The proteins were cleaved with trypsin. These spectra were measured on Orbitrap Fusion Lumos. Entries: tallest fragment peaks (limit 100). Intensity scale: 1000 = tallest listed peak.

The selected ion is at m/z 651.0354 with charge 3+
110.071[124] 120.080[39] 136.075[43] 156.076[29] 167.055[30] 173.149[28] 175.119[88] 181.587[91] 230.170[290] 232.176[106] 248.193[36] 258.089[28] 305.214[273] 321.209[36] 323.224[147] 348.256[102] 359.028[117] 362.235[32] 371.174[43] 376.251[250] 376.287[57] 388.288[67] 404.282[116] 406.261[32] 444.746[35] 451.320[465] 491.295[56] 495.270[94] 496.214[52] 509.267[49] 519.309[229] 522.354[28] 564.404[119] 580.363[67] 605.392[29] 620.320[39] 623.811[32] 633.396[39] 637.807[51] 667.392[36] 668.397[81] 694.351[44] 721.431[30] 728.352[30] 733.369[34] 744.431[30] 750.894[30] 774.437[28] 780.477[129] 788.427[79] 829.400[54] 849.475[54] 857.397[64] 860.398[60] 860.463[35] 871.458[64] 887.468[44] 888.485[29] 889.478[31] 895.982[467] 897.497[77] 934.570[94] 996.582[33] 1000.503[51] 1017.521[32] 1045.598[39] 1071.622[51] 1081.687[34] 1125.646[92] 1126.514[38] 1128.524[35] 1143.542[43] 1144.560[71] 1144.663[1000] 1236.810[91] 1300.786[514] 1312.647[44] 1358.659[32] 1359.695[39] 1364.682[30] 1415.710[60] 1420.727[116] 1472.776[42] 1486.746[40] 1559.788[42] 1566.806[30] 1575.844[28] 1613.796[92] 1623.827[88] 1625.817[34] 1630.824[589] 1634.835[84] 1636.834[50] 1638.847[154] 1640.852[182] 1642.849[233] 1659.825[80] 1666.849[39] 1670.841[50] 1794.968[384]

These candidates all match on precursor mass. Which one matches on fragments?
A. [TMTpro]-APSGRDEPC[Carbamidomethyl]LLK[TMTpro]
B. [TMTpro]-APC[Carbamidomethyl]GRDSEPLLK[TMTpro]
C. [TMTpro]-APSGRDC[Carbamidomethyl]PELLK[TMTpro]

It is A, [TMTpro]-APSGRDEPC[Carbamidomethyl]LLK[TMTpro]. The counts of b and y ions that match are 13 for A, 8 for B and 10 for C.

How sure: 99%
Fragment matches: {"451.32": "y1", "305.21": "intact tag", "376.25": "b1", "564.40": "y2", "348.26": "a1", "934.57": "y5", "788.43": "y11^2", "871.46": "b6-NH3", "637.81": "b9^2", "1000.50": "b7-NH3", "509.27": "b7^2", "694.35": "b10^2", "1045.60": "y6-H2O", "444.75": "b6^2", "1017.52": "b7", "750.89": "b11^2", "888.49": "b6", "1575.84": "y11"}